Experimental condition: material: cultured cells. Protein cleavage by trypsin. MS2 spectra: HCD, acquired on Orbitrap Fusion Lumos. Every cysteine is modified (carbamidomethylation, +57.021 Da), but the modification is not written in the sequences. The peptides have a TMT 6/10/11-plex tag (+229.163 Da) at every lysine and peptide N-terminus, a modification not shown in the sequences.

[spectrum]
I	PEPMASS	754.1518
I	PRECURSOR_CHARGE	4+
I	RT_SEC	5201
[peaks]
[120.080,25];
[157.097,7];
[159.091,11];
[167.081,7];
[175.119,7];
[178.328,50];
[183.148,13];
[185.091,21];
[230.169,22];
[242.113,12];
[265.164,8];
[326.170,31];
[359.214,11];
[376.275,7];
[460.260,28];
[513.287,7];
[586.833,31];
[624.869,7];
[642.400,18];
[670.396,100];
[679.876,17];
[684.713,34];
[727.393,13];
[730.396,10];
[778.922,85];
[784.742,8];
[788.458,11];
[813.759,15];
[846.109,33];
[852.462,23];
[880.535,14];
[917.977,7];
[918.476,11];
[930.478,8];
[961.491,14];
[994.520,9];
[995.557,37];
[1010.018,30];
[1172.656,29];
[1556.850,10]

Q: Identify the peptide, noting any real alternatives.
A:
1. ETPLPIDPSMFPTWPAKSEQQR, probability 0.99

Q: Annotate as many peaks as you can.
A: 670.396 (b4) | 778.922 (y11 2+) | 995.557 (b7) | 326.170 (PID internal) | 586.833 (y8 2+) | 1010.018 (y15 2+) | 1172.656 (y8) | 460.260 (b2) | 120.080 (immonium F) | 852.462 (y12 2+) | 230.169 (whole tag) | 185.091 (PS internal) | 642.400 (a4) | 679.876 (y9 2+) | 880.535 (b6) | 961.491 (y14 2+) | 918.476 (y13 2+ isotope) | 359.214 (b1) | 159.091 (immonium W) | 730.396 (y10 2+) | 1556.850 (y11) | 917.977 (y13 2+) | 167.081 (PS-H2O internal) | 157.097 (PS-CO internal) | 175.119 (y1)

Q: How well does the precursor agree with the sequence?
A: The theoretical m/z is 754.1519, which gives an error of -0.1 ppm.

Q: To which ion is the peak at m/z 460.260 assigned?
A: For m/z 460.260, the assignment is b2: the first 2 residues (ET), charge 1+.

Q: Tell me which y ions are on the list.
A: y1, y8, y9, y10, y11, y12, y13, y14 and y15.

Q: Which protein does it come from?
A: Cyclin-dependent kinase 11A (CDK11A, Q9UQ88), residues 713 to 734 (not unique: other genes encoding it, 1).